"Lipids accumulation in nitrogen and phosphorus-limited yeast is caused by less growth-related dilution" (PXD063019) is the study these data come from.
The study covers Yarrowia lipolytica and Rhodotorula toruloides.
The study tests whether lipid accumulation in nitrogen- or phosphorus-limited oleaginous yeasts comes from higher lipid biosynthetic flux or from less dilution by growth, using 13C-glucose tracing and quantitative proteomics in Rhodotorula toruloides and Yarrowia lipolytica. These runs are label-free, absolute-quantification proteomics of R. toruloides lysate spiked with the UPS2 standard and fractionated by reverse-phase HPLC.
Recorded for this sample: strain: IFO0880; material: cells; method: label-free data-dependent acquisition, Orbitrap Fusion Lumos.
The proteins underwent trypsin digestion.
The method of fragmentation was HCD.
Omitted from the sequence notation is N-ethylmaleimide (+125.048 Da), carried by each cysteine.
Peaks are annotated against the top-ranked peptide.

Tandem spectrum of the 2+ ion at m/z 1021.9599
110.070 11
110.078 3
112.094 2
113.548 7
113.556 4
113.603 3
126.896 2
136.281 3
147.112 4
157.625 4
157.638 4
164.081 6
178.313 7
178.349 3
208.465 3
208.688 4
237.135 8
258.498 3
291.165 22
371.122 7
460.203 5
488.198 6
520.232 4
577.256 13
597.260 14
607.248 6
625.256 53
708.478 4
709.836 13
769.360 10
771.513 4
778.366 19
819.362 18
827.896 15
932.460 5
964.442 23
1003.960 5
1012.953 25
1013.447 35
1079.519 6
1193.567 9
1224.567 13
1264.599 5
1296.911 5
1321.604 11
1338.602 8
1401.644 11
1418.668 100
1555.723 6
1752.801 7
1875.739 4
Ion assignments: 147.112: y1 | 291.165: y3 | 520.232: y6 | 577.256: y7 | 819.362: y9 | 932.460: y10 | 1079.519: y11 | 1193.567: y12 | 1264.599: y13 | 1321.604: y14 | 1418.668: y15 | 709.836: y15(2+) | 1555.723: y16 | 778.366: y16(2+) | 827.896: y17(2+) | 964.442: y20(2+) | 488.198: b5 | 625.256: b6 | 1224.567: b12 | 1338.602: b13 | 1401.644: y15-NH3 | 769.360: y16-H2O(2+) | 1752.801: y18-NH3 | 371.122: b4-H2O | 607.248: b6-H2O | 460.203: a5 | 597.260: a6 | 1012.953: precursor-H2O(2+) | 1013.447: precursor-NH3(2+) | 237.135: internal VH | 110.070: immonium H
Possible peptides:
1. N[+0.9840]GTDVHPGANFINQGGGDGSK - 99%
Mods: deamidation on N1
Chemical formula: C84H127N27O33
Theoretical neutral mass: 2041.9090 Da
Precursor error: -1.8 ppm
Backbone bonds with an ion: 15 of 20
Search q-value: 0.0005
Stretches of unproven order: G2-D4, G16-D18, G19-S20